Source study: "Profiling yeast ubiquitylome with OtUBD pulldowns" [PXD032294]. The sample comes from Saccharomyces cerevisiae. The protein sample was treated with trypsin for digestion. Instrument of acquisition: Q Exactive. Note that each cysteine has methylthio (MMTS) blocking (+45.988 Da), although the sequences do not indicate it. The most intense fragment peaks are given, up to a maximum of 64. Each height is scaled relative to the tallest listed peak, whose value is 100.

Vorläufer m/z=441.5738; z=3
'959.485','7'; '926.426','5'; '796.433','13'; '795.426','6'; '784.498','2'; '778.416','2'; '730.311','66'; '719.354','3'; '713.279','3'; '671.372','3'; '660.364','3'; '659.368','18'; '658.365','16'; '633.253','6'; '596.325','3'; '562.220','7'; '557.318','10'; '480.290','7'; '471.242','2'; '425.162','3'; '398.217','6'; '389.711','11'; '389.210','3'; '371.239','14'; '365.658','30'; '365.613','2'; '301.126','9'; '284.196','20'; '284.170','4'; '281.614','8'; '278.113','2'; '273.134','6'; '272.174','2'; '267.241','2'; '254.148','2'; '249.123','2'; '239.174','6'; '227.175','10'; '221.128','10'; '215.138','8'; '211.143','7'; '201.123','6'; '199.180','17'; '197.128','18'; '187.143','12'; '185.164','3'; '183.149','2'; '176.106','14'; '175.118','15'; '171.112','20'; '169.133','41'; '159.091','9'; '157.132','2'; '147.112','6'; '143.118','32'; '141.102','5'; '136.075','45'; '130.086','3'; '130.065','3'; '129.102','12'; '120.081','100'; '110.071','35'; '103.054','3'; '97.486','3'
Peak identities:
y1+: 175.12
y3+: 425.16
y4+: 562.22
y4++: 281.61
y5+: 633.25
y6+: 730.31
y6++: 365.66
y8+: 926.43
b2+: 171.11
b3+: 284.20
y6-NH3+: 713.28
a2+: 143.12
immonium H: 110.07
Match: GLLLPVPAHCTR
Match confidence: secure, 99%
PTMs: only the fixed ones
Elemental formula: C58H99N17O14S2
Monoisotopic mass: 1321.6999 Da
Cleavages seen: 8 of 11
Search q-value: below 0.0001
Species: Saccharomyces cerevisiae
Neutral mass: 1321.700 Da
Order not shown by the fragments: G1-L2, P5-V6, C10-T11